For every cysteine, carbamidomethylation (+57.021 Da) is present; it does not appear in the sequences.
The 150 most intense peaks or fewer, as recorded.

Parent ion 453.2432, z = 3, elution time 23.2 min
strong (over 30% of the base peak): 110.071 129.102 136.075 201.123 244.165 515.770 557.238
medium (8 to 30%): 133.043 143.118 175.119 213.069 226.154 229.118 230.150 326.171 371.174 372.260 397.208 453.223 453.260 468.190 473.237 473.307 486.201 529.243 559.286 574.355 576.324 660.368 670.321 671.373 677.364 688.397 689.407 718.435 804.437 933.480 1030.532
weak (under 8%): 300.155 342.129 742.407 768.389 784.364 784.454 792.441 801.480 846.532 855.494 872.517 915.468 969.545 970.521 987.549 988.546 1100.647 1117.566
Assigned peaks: y_1-H2O (129.102), a_1 (133.043), y_2-H2O (226.154), y_2 (244.165), int(LDA) (300.155), int(PLD) (326.171), b_3 (371.174), y_3 (372.260), int(PLDA) (397.208), b_4-H2O (468.190), y_4 (473.307), b_4 (486.201), a_5 (529.243), b_5 (557.238), y_5 (574.355), b_6 (670.321), y_6-NH3 (671.373), y_6 (688.397), y_6 isotope (689.407), b_7 (784.364), y_7-NH3 (784.454), y_7 (801.480), y_8-NH3 (855.494), y_8 (872.517), y_9-NH3 (970.521), y_9 (987.549), y_9 isotope (988.546)
Best match: CPLDALNTTKPK [99%]
PTMs: only the fixed ones
Chemical formula: C58H100N16O19S
Calculated monoisotopic mass: 1356.7071 Da
Mass error: +0.5 ppm
Cleavages seen: 8 of 11
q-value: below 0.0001
Observed mass: 1356.708 Da

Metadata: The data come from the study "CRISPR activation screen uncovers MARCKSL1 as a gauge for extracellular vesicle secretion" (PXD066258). The sample is from Homo sapiens. The proteins underwent trypsin digestion. Fragmentation was carried out by HCD.